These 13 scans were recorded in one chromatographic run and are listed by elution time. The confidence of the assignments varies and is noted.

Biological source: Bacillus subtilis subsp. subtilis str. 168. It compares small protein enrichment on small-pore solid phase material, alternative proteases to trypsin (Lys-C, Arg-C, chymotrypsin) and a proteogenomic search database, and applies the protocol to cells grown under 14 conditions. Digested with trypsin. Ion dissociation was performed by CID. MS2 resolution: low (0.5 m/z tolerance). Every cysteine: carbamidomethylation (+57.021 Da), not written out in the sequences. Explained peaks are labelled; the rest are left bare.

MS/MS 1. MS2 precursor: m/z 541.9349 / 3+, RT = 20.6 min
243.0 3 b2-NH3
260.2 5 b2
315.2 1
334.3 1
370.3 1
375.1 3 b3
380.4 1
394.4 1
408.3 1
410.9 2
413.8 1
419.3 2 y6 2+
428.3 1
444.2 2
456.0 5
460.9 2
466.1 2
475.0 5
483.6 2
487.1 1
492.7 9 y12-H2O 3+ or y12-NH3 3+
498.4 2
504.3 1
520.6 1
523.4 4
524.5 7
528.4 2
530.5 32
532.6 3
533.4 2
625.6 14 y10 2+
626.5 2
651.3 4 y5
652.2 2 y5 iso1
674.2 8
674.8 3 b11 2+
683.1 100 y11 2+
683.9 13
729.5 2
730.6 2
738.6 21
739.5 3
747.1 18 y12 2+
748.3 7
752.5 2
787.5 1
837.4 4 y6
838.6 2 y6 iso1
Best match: MQN[Deamidated]GKVKWFNNEK
Confidence: 0.98

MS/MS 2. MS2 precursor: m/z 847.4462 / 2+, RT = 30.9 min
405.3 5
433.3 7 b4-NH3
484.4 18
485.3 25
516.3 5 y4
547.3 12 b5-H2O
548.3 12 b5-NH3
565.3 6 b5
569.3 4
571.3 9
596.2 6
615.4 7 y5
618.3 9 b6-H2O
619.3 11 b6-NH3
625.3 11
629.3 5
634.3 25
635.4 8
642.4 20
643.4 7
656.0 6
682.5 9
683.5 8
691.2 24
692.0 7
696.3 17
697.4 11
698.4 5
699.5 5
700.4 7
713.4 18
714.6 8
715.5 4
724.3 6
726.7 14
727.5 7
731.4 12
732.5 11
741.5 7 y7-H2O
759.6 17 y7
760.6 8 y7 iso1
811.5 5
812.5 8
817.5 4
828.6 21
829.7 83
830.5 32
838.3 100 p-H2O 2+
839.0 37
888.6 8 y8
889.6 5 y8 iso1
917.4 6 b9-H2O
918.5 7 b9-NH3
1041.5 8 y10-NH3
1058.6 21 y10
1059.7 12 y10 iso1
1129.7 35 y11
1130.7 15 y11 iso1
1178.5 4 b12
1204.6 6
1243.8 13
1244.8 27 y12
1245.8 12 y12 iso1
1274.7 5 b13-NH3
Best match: QIAHN[Deamidated]AGLEGSVIVER
Confidence: 0.75
Close rivals: Q[Deamidated]IAHNAGLEGSVIVER - 0.15
The site of the modification is ambiguous.

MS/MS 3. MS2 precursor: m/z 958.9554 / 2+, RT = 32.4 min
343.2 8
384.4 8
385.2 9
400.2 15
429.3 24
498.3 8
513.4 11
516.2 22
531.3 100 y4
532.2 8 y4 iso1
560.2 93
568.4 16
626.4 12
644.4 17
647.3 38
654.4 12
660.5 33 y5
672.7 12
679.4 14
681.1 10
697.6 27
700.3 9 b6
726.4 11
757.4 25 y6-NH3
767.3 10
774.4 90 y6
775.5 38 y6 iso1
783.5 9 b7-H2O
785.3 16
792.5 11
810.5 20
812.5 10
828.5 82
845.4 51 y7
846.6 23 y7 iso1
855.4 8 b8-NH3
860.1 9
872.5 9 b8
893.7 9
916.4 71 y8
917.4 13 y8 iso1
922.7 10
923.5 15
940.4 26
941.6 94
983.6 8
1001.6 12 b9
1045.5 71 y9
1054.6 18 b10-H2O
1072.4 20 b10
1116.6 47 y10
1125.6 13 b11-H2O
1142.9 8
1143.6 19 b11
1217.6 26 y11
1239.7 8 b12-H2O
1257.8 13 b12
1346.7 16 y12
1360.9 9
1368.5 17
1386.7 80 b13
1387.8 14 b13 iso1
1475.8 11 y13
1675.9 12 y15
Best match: LQSLQ[Deamidated]ETAEAANEPMQR
Confidence: 0.85
Close rivals: LQ[Deamidated]SLQETAEAANEPMQR - 0.15
The site of the modification is ambiguous.

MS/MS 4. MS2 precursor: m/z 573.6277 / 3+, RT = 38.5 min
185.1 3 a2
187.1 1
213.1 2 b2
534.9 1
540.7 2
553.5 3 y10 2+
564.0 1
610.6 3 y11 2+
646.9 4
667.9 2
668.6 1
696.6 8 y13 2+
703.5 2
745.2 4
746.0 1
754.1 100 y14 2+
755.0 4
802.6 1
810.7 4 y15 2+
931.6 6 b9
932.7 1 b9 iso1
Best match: VIDGNN[Deamidated]GLFVAMPSKR
Confidence: 0.80
Close rivals: VIDGN[Deamidated]NGLFVAMPSKR - 0.10
The site of the modification is ambiguous.

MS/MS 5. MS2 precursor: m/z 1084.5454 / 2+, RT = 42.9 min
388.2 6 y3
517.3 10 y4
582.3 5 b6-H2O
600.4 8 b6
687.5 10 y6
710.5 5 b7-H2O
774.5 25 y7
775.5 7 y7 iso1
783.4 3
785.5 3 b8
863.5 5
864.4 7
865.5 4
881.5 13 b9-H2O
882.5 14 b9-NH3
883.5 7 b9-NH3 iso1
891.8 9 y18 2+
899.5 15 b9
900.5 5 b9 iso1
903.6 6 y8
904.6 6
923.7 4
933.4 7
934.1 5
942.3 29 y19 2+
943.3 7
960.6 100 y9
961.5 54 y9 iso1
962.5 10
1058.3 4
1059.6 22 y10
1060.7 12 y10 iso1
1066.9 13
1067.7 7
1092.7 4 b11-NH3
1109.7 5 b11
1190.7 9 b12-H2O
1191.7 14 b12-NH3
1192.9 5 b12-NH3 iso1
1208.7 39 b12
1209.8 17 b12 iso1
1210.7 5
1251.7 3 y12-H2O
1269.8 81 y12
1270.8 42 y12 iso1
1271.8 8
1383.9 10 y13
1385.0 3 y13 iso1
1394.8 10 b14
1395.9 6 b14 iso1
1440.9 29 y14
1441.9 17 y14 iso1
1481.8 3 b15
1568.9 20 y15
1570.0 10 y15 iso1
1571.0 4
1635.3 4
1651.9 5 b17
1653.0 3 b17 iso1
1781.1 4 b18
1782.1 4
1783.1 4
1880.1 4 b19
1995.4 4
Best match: VWTGGVQGNPLVGESGLEVNR
Confidence: 0.90

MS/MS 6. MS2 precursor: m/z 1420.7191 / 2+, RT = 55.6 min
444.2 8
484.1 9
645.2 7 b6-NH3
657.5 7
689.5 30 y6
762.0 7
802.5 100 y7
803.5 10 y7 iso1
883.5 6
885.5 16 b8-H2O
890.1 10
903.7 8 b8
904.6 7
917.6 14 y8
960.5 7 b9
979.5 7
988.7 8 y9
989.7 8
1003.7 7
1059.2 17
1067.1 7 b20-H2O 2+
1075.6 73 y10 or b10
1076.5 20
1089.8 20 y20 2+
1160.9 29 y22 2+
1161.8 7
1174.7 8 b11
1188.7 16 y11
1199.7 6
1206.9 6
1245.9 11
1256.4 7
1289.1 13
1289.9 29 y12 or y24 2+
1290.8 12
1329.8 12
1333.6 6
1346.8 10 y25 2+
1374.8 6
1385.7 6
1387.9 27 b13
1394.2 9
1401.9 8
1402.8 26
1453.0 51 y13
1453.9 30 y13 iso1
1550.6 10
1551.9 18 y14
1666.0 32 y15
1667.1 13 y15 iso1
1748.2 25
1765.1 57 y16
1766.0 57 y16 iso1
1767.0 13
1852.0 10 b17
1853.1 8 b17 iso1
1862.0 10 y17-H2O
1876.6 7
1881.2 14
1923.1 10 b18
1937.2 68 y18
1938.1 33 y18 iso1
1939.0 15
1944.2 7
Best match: FNEEAAKLGDVNVYTISADLPFAQAR isolated at M+1
Confidence: 0.99

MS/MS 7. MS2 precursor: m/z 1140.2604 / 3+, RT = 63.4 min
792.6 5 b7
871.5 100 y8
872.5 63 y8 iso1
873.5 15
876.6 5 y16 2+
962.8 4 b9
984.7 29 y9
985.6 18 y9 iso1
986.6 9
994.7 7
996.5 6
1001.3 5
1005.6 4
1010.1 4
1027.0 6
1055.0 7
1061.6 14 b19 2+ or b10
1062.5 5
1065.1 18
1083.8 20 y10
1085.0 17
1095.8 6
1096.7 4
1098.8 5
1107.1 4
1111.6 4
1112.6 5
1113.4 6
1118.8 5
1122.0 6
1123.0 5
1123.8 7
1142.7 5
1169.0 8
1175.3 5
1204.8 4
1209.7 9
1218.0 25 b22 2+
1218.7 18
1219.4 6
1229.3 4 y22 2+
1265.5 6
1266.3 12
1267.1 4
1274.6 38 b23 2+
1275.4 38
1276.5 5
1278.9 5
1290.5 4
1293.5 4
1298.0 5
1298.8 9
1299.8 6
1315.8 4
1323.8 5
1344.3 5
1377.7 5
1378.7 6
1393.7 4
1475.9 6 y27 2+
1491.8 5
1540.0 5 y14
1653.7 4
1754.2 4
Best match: KLNIPIIGIVDTN[Deamidated]CDPDEIDVVIPANDDAIR
Confidence: 0.65
Close rivals: KLNIPIIGIVDTNCDPDEIDVVIPANDDAIR isolated at M+1 - 0.05; KLN[Deamidated]IPIIGIVDTNCDPDEIDVVIPANDDAIR - 0.05

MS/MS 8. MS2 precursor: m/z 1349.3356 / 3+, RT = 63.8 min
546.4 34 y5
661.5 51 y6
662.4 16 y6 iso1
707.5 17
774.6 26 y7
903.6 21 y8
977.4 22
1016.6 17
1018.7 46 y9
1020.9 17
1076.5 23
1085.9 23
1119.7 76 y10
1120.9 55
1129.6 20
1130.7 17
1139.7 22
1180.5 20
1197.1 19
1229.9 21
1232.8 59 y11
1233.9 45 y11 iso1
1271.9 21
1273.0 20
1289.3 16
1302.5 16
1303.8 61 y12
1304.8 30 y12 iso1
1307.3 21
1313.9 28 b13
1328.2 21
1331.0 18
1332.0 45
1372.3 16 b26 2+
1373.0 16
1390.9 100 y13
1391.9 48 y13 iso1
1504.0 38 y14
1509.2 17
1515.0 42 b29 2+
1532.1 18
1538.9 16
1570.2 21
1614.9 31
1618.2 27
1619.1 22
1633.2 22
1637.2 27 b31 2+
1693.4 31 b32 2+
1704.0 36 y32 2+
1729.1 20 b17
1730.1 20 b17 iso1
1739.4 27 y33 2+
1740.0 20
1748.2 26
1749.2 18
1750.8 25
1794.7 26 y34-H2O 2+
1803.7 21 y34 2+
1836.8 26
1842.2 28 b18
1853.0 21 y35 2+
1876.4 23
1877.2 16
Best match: ELVVQAGNTGTQDKATDLQ[Deamidated]SIQDEISALTDEIDGISNR
Confidence: 0.35
Close rivals: ELVVQAGNTGTQDKATDLQSIQ[Deamidated]DEISALTDEIDGISNR - 0.30; ELVVQAGNTGTQ[Deamidated]DKATDLQSIQDEISALTDEIDGISNR - 0.15; ELVVQAGN[Deamidated]TGTQDKATDLQSIQDEISALTDEIDGISNR - 0.10
The site of the modification is ambiguous.

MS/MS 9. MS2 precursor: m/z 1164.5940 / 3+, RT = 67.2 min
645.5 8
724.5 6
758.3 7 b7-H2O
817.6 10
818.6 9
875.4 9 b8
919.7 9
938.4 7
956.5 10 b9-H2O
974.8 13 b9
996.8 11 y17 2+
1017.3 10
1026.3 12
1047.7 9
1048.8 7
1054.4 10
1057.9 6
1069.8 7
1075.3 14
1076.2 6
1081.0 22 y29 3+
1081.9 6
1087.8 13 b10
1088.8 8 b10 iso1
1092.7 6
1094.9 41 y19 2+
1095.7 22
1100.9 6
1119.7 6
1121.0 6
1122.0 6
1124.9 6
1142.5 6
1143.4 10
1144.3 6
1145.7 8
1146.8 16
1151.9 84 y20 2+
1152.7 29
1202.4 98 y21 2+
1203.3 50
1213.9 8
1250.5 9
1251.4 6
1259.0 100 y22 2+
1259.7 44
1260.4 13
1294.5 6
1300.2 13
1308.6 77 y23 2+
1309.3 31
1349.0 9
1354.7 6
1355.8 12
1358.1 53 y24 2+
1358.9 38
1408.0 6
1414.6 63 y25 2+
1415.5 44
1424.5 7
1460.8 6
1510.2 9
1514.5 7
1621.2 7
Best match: YSPDSIIVVLTN[Deamidated]PVDAMTYAVYKESGFPKER isolated at M+1
Confidence: 0.85

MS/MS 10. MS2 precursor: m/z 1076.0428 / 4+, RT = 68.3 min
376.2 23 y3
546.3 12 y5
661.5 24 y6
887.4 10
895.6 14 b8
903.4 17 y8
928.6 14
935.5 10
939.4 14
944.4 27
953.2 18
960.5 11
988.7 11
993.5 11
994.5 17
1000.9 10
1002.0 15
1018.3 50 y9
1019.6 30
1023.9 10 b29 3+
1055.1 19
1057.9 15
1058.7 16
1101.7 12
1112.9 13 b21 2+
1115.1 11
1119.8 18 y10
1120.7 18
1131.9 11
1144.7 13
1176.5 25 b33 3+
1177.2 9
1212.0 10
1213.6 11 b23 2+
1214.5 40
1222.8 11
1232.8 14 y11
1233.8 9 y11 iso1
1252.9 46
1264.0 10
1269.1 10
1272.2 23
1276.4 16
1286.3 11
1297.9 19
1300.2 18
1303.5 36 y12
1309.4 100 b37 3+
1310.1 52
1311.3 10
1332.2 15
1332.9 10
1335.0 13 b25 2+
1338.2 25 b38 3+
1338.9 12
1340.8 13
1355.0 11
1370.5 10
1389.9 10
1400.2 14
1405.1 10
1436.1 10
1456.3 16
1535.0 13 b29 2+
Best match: VRELVVQAGNTGTQDKATDLQSIQDEISALTDEIDGISNR isolated at M+1
Confidence: 0.20
Close rivals: VRELVVQAGNTGTQ[Deamidated]DKATDLQSIQDEISALTDEIDGISNR - 0.20; VRELVVQAGN[Deamidated]TGTQDKATDLQSIQDEISALTDEIDGISNR - 0.20; VRELVVQ[Deamidated]AGNTGTQDKATDLQSIQDEISALTDEIDGISNR - 0.10

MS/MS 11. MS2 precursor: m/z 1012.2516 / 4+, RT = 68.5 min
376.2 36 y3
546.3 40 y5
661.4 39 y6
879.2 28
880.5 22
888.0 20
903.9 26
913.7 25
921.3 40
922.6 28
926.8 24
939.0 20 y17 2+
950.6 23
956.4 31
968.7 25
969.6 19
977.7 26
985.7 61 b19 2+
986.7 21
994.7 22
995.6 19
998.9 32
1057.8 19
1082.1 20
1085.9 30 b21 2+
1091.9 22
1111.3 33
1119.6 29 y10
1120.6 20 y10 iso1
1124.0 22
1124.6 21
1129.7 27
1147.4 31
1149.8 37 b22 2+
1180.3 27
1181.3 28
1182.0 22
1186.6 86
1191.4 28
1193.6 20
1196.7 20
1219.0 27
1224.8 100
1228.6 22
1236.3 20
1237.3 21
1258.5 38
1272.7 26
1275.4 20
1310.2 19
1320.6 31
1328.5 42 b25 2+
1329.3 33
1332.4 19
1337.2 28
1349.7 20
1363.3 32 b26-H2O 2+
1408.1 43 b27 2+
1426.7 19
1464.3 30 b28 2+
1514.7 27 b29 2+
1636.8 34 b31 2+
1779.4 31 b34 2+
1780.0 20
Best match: ELVVQAGNTGTQDKATDLQSIQ[Deamidated]DEISALTDEIDGISNR
Confidence: 0.50
Close rivals: ELVVQAGNTGTQDKATDLQ[Deamidated]SIQDEISALTDEIDGISNR - 0.15; ELVVQ[Deamidated]AGNTGTQDKATDLQSIQDEISALTDEIDGISNR - 0.05; ELVVQAGNTGTQ[Deamidated]DKATDLQSIQDEISALTDEIDGISNR - 0.05
The site of the modification is ambiguous.

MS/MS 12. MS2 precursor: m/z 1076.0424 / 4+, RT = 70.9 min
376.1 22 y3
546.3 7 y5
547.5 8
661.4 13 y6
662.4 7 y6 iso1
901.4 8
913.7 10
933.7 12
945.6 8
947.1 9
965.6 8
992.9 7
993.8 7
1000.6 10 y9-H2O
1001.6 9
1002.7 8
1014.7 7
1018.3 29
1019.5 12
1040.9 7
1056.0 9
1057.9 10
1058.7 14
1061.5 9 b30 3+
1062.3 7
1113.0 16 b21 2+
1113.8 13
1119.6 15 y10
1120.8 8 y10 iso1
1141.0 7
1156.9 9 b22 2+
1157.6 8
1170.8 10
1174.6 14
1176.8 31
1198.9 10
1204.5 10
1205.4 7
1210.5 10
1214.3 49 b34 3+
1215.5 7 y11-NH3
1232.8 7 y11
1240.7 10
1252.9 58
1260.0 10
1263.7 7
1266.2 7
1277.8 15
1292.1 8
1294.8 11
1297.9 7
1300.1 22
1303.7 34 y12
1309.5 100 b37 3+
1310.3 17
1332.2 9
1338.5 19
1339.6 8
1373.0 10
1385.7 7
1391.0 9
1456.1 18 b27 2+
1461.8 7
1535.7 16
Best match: VRELVVQAGNTGTQDKATDLQSIQDEISALTDEIDGISNR isolated at M+1
Confidence: 0.30
Close rivals: VRELVVQ[Deamidated]AGNTGTQDKATDLQSIQDEISALTDEIDGISNR - 0.15; VRELVVQAGNTGTQ[Deamidated]DKATDLQSIQDEISALTDEIDGISNR - 0.10; VRELVVQAGN[Deamidated]TGTQDKATDLQSIQDEISALTDEIDGISNR - 0.10

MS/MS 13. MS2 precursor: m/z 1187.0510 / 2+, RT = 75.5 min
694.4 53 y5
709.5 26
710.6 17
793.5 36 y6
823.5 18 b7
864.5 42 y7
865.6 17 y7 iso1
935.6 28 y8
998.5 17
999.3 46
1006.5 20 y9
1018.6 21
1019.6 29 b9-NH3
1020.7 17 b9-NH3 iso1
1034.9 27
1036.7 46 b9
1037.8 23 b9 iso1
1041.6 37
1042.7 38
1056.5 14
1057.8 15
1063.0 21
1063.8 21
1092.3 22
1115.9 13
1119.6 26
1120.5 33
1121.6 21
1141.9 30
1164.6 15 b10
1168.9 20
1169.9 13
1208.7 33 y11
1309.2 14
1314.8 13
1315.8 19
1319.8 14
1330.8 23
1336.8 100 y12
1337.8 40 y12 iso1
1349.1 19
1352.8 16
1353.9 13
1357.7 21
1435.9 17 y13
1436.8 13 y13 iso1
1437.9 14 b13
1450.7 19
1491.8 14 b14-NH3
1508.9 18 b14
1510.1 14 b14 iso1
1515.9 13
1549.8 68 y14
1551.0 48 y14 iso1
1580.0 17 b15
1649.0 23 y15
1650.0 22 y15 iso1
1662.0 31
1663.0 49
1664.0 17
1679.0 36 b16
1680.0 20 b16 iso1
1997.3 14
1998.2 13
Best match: DGFYQIVNVQSDAAAVQEFDR isolated at M+1
Confidence: 0.85